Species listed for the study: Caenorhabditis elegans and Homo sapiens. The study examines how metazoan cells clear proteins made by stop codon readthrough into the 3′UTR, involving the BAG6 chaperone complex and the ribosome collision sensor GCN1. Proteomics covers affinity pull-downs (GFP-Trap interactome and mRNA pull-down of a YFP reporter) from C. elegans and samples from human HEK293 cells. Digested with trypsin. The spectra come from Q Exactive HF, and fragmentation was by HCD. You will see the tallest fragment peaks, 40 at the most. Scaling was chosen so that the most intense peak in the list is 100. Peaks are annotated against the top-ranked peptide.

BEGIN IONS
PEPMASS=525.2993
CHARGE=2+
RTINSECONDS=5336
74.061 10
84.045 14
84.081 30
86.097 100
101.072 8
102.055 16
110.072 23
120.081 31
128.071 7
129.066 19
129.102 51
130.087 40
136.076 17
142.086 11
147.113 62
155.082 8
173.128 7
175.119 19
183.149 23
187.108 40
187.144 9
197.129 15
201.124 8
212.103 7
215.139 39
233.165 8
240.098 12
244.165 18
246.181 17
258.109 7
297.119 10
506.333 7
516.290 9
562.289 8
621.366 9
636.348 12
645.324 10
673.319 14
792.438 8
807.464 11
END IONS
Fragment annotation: 147.113 = y1 +K, 246.181 = y2 +V, 506.333 = y4 +FL, 621.366 = y5 +D, 807.464 = y6 +K[Carboxymethyl], 129.102 = y1-H2O, 130.087 = y1-NH3, 673.319 = b5-H2O, 102.055 = a1, 215.139 = a2, 516.290 = p-H2O^2, 562.289 = IK[Carboxymethyl]DF internal, 84.045 = imm. E-H2O, 84.081 = imm. K-NH3, 86.097 = imm. L/I, 120.081 = imm. F
Top candidate: EIK[Carboxymethyl]DFLVK (confidence 0.75)